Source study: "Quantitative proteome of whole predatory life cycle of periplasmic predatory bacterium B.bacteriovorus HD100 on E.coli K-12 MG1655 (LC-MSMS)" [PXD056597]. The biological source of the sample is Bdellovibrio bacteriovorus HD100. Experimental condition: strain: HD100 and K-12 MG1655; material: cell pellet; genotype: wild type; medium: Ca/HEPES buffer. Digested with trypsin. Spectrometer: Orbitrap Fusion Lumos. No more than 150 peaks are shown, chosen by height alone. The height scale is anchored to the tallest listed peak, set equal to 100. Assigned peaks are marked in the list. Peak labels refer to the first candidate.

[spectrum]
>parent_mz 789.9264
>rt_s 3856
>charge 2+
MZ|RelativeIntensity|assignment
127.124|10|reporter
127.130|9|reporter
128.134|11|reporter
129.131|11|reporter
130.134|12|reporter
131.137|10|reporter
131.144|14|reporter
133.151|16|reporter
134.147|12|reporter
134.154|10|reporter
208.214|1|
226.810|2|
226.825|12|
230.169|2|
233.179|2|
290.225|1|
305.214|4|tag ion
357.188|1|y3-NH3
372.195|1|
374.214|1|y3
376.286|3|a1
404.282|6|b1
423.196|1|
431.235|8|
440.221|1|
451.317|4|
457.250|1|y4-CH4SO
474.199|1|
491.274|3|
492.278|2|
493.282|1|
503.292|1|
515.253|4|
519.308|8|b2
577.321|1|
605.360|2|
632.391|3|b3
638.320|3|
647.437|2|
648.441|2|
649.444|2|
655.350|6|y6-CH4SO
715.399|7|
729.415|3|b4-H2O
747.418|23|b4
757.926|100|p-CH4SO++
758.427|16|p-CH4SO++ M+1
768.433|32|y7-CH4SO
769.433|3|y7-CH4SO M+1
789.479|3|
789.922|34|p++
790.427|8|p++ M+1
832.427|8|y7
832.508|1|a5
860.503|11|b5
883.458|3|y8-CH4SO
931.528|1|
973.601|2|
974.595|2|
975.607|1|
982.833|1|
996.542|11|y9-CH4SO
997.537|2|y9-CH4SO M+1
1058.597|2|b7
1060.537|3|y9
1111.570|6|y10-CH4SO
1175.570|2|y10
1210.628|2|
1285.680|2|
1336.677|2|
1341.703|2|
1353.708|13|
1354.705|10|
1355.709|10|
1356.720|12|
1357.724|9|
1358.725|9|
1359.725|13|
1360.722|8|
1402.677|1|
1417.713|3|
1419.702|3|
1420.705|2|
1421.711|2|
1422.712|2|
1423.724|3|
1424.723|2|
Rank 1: (tmtpro)-VDLDLPTM(ox)QAR, very strong, 99%
Modified residues: a TMTpro tag on the N-terminus and oxidation on M8
Elemental formula: C61[13C]7H116N16[15N]2O22S
Theoretical neutral mass: 1577.8408 Da
Precursor mass error: -1.6 ppm
Backbone bonds with an ion: 7 of 10
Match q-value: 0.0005
Taxon: Bdellovibrio bacteriovorus
Residues the ladder does not order: P6-T7, Q9-R11